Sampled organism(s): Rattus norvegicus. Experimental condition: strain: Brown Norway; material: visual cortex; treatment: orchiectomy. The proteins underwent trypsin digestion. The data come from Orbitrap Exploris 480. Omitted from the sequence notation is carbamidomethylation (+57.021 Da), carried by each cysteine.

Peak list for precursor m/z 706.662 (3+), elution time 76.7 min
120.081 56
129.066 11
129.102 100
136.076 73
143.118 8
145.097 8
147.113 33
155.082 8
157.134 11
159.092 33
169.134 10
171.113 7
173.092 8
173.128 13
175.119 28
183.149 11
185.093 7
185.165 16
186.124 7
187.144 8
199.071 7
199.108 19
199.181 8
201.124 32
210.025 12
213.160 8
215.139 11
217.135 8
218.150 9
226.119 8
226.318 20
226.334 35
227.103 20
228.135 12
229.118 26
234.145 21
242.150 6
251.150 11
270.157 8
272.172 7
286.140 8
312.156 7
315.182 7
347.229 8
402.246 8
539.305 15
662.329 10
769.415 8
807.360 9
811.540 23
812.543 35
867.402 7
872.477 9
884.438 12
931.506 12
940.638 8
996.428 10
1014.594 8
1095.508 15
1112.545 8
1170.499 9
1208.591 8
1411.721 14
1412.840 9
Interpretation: LDTAEDQHLVEMEEMLSK
Probability: 0.90
Elemental formula: C88H144N22O34S2
Calculated mass: 2116.9657 Da
Bonds covered: 7 of 17
Observed mass: 2116.964 Da
Residues whose order the peaks leave open: L1-D2, T3-H8, V10-E11, M12-M15
Peak assignments: 129.10 (y1-H2O), 147.11 (y1), 201.12 (a2), 229.12 (b2), 234.15 (y2), 1095.51 (y9), 347.23 (y3), 1208.59 (y10), 312.16 (b3-H2O), 867.40 (y7)